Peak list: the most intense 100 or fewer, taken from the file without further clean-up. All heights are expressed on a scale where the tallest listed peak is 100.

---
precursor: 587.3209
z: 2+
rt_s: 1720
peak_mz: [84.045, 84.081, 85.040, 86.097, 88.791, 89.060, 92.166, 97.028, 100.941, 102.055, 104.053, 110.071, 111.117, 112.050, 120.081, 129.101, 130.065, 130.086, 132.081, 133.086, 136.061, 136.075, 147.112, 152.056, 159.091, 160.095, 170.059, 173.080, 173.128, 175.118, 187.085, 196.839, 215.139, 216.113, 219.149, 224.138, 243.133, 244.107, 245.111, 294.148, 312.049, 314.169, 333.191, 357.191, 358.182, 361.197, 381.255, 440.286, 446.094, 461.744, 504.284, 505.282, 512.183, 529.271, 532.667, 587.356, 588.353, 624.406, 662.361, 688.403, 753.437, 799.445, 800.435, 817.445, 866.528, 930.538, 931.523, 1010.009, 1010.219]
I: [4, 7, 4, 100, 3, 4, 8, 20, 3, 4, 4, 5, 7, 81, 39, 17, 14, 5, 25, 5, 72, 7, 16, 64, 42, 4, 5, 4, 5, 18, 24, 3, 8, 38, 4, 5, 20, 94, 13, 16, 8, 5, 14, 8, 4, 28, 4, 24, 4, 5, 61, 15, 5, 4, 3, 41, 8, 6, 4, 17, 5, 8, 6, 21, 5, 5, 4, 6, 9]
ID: GWLEALPLM(ox)K, probability 0.99
Mods: oxidation on M9
Formula: C55H88N12O14S
Precursor mass error: +0.7 ppm
Bonds covered: 6 of 9
From protein: Peptidyl-prolyl cis-trans isomerase (CCNA_02889, A0A0H3CBQ0)
Position in protein: 117-126
Observed mass: 1172.627 Da
Residues the ladder does not order: G1-W2, A5-L6, P7-L8
Explained peaks: imm E-H2O = 84.045 | imm K-NH3 = 84.081 | imm L/I = 86.097 | imm E = 102.055 | imm M = 104.053 | y1-H2O = 129.101 | y1-NH3 = 130.086 | y1 = 147.112 | imm W = 159.091 | imm W isotope = 160.095 | internal-LE-CO = 215.139 | a2 = 216.113 | internal-LE = 243.133 | b2 = 244.107 | b2 isotope = 245.111 | y2 = 294.148 | internal-LEA = 314.169 | b3 = 357.191 | y4-CH4SO = 440.286 | y4 = 504.284 | y6-CH4SO = 624.406 | y6 = 688.403 | y7-H2O = 799.445 | y7 = 817.445 | y8-CH4SO = 866.528 | y8 = 930.538

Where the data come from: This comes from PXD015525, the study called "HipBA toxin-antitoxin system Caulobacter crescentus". The specimen is from Caulobacter vibrioides NA1000. Cells lysed by pressure disruption, TCA/acetone protein precipitation, Lys-C/trypsin digestion, SCX fractionation, Fe-IMAC phosphopeptide enrichment; nano-LC C18 reversed phase, Q Exactive data-dependent MS/MS, positive mode. Proteolysis: trypsin. Fragmentation by HCD; spectra measured on Q Exactive.